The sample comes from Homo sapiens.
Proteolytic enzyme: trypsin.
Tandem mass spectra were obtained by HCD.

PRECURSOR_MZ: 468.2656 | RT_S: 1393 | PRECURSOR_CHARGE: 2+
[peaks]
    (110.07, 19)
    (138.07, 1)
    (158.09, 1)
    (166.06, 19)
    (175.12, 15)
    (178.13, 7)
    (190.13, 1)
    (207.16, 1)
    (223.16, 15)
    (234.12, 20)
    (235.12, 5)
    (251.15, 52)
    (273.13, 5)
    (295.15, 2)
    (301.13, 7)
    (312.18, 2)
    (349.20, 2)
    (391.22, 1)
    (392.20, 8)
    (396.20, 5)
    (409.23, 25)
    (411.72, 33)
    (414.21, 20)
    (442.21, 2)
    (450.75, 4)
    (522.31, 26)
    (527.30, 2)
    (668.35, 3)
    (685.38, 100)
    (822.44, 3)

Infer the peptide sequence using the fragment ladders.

For precursor m/z 468.2656 and charge 2+: neutral mass 934.517 Da.

y ladder, starting at 19.018 for water plus a proton, read from the C-terminus:
y1 175.12: +156.10 = R
y2 312.18: +137.06 = H
y3 409.23: +97.05 = P
y4 522.31: +113.08 = L/I
y5 685.38: +163.07 = Y
y6 822.44: +137.06 = H
Remaining mass between the last y ion and MH+: 113.08 = L/I

The b-ion series, read from the N-terminus, with a start of 1.007 (one proton):
b2 251.15: +250.14 = possibly H + L/I (order not shown)
b3 414.21: +163.06 = Y
b4 527.30: +113.09 = L/I
Subtract the last b ion from the whole peptide (MH+, less water): 390.21 = a stretch that the mass alone does not identify

Match = LHYLPHR, mass (calc.) = 934.514 Da. Note that the steps do not separate L from I.

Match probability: 99%
Labelled peaks: imm(H) = 110.07 | y1-NH3 = 158.09 | y1 = 175.12 | a2 = 223.16 | internal PH = 235.12 | b2 = 251.15 | internal HY-CO = 273.13 | y2-NH3 = 295.15 | internal HY = 301.13 | y2 = 312.18 | y3-H2O = 391.22 | y3-NH3 = 392.20 | b3-H2O = 396.20 | y3 = 409.23 | y6++ = 411.72 | b3 = 414.21 | y4 = 522.31 | b4 = 527.30 | y5-NH3 = 668.35 | y5 = 685.38 | y6 = 822.44